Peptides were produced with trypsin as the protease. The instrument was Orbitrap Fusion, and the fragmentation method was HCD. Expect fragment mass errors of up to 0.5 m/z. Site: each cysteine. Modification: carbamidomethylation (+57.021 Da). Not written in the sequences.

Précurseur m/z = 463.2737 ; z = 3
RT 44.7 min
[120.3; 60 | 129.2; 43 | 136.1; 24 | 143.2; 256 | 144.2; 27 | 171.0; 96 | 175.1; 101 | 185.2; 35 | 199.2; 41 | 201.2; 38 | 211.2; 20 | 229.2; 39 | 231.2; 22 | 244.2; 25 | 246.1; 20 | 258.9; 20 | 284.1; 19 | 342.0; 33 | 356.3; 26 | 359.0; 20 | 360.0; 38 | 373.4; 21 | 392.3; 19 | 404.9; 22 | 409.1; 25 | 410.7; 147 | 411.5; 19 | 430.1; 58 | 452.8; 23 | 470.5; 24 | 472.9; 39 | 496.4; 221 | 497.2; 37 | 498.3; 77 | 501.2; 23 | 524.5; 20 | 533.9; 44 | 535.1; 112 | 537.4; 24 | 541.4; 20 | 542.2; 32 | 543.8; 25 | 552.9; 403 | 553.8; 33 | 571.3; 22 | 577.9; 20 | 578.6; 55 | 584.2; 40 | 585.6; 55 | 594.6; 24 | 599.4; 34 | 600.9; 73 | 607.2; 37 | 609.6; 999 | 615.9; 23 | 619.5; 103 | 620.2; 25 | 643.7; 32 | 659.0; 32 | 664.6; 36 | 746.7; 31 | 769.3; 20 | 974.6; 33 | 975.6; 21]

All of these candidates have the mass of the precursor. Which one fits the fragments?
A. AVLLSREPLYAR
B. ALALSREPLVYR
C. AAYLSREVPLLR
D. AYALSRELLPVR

A; AVLLSREPLYAR. Matches (b and y ions) = 13 for A, 4 for B, 8 for C and 5 for D.

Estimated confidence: 99%
Identified fragments: {"y1": 175.1, "y2": 246.1, "y3": 409.1, "y5": 619.5, "y7 2+": 452.8, "y8 2+": 496.4, "y9 2+": 552.9, "y10 2+": 609.6, "y11 2+": 659.0, "b2": 171.0, "b3": 284.1, "a2": 143.2, "immonium Y": 136.1}